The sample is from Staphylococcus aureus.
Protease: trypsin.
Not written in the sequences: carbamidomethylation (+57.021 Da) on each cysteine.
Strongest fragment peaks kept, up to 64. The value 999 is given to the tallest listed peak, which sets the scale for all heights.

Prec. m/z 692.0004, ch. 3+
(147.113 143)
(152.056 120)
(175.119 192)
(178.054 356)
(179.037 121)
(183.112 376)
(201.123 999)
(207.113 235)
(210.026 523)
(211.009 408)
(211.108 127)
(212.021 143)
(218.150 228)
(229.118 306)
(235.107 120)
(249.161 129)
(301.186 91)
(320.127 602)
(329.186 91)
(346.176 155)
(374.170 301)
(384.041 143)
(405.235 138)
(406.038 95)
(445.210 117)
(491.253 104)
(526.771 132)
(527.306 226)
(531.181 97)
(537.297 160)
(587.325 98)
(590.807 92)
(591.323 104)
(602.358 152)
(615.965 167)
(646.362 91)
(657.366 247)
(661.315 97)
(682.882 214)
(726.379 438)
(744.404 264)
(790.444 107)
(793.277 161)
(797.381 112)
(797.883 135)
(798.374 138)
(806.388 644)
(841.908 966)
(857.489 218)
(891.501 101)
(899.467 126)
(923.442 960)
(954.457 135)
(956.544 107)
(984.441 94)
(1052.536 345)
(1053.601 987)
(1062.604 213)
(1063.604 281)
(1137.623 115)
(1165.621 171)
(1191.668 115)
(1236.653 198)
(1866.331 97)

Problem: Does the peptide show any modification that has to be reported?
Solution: No reportable modification.

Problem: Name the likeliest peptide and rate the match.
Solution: EVYACCTHPVLSGPAKER (0.99)

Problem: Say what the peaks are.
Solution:
  175.119 y1
  201.123 a2
  207.113 int YA-CO
  211.108 b2-H2O
  229.118 b2
  235.107 int YA
  329.186 y6^2
  374.170 b3-H2O
  445.210 b4-H2O
  527.306 y10^2
  587.325 y11-NH3^2
  615.965 y16^3
  646.362 y12^2
  657.366 y6
  726.379 y13^2
  744.404 y7
  797.381 y14-H2O^2
  797.883 y14-NH3^2
  806.388 y14^2
  841.908 y15^2
  857.489 y8
  923.442 y16^2
  956.544 y9
  1053.601 y10